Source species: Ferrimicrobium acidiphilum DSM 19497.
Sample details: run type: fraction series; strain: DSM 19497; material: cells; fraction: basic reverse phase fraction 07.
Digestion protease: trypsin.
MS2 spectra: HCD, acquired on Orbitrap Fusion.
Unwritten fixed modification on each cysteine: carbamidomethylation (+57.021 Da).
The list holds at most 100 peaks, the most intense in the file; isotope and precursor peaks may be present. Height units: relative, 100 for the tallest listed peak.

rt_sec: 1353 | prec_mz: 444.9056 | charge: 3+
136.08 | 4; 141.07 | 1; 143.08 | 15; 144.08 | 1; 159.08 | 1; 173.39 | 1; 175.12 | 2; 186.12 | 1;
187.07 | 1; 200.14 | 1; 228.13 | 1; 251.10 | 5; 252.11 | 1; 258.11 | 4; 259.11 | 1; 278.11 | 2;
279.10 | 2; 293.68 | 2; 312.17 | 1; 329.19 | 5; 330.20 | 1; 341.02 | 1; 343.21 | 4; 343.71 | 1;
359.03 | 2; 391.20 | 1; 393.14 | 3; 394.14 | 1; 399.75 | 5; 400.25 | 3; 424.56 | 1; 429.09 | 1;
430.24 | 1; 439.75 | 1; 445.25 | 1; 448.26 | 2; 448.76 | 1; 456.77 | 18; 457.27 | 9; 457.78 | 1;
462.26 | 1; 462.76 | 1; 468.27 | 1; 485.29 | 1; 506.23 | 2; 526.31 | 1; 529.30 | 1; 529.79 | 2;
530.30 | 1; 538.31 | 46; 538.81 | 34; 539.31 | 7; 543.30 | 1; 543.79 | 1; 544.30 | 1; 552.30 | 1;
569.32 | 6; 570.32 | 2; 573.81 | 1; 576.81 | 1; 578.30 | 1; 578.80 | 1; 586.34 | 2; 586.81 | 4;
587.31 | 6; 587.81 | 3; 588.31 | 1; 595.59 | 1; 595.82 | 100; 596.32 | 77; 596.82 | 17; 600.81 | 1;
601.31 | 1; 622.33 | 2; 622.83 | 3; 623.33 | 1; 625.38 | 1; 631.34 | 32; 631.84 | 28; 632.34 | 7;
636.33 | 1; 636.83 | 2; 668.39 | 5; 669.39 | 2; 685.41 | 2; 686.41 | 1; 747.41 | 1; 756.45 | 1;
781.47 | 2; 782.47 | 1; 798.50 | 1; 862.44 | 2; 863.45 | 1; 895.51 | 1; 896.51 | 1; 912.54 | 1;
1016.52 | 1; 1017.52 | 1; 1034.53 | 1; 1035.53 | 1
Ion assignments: 595.82 -> y10 2+; 596.32 -> y10 2+ M+1; 538.31 -> y9 2+; 538.81 -> y9 2+ M+1; 631.34 -> y11 2+; 631.84 -> y11 2+ M+1; 456.77 -> y8 2+; 596.82 -> y10 2+ M+2; 143.08 -> b2; 457.27 -> y8 2+ M+1; 539.31 -> y9 2+ M+2; 632.34 -> y11 2+ M+2; 569.32 -> y5-NH3; 251.10 -> int. DY-CO; 399.75 -> y7 2+; 668.39 -> y6-NH3; 329.19 -> y3; 258.11 -> b3; 136.08 -> immonium Y; 586.81 -> y10-H2O 2+; 343.21 -> y6 2+; 393.14 -> int. DYN; 622.83 -> y11-NH3 2+; 400.25 -> y7 2+ M+1; 685.41 -> y6; 622.33 -> y11-H2O 2+; 586.34 -> y5; 279.10 -> int. DY; 175.12 -> y1; 278.11 -> int. YN; 781.47 -> y7-NH3; 570.32 -> y5-NH3 M+1; 293.68 -> y5 2+; 448.26 -> y8-NH3 2+; 529.79 -> y9-NH3 2+; 506.23 -> int. DYNL; 669.39 -> y6-NH3 M+1; 343.71 -> y6 2+ M+1; 895.51 -> y8-NH3; 457.78 -> y8 2+ M+2; 187.07 -> int. AD; 623.33 -> y11-NH3 2+ M+1; 200.14 -> int. NL-CO; 798.50 -> y7; 448.76 -> y8-NH3 2+ M+1; 530.30 -> y9-NH3 2+ M+1; 529.30 -> y9-H2O 2+; 896.51 -> y8-NH3 M+1; 159.08 -> int. AD-CO; 228.13 -> int. NL; 782.47 -> y7-NH3 M+1; 686.41 -> y6 M+1; 330.20 -> y3 M+1; 468.27 -> y4-NH3; 312.17 -> y3-NH3; 391.20 -> int. YNL; 144.08 -> b2 M+1; 252.11 -> int. DY-CO M+1; 394.14 -> int. DYN M+1; 912.54 -> y8; 485.29 -> y4; 259.11 -> b3 M+1
Possible sequences:
* AADYNLVTRPGR (confidence 0.99)
Modified residues: none
Formula: C57H93N19O18
Calculated monoisotopic mass: 1331.6946 Da
Precursor error: +0.3 ppm
Bond coverage: 10 of 11
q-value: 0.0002
Protein's organism: Ferrimicrobium acidiphilum
Measured neutral mass: 1331.695 Da